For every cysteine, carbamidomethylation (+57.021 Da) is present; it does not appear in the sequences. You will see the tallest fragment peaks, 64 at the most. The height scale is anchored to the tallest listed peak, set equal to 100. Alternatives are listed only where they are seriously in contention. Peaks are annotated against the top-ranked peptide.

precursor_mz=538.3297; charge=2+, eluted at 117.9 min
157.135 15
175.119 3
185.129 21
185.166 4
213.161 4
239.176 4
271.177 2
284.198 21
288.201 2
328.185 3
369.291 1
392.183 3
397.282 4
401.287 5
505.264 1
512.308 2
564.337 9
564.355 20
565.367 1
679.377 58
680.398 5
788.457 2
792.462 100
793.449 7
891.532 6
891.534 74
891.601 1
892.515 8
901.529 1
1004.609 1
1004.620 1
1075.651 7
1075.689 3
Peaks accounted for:
* 175.119 = y1 +R
* 288.201 = y2 +L
* 401.287 = y3 +I
* 564.355 = y4 +Y
* 679.377 = y5 +D
* 792.462 = y6 +L
* 891.532 = y7 +V
* 1004.609 = y8 +L
* 185.129 = b2 +AL
* 284.198 = b3 +V
* 397.282 = b4 +L
* 512.308 = b5 +D
* 788.457 = b7 +YI
* 271.177 = y2-17
* 157.135 = a2
* 1075.651 = prec
* 185.166 = int. LV-28
* 213.161 = int. LV
* 328.185 = int. VLD
* 392.183 = int. LDY
* 505.264 = int. LDYI
Sequence: ALVLDYILR
Confidence in the match: almost certain
Other contenders: none in contention
Theoretical neutral mass: 1074.6437 Da
Bond coverage: 8 of 8
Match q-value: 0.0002
Source protein: Anoctamin (D915_000900, A0A4E0S3V9)
Residues: 241-249

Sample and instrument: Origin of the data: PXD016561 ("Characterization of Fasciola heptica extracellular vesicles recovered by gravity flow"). Material from Fasciola hepatica was analysed. Extracellular vesicles from 5 h adult worm excretory-secretory culture, concentrated by gravity flow dialysis (1000 kDa) and 0.2 µm filtered; in-solution trypsin digestion, C18 stage tip, nanoLC-ESI-MS/MS on Orbitrap Fusion, Mascot/Scaffold search. Conditions of this sample: material: extracellular vesicles from excretory-secretory products; time: adult stage, 5 h culture; extract: gravity flow dialysis isolation. Cleavage enzyme: trypsin.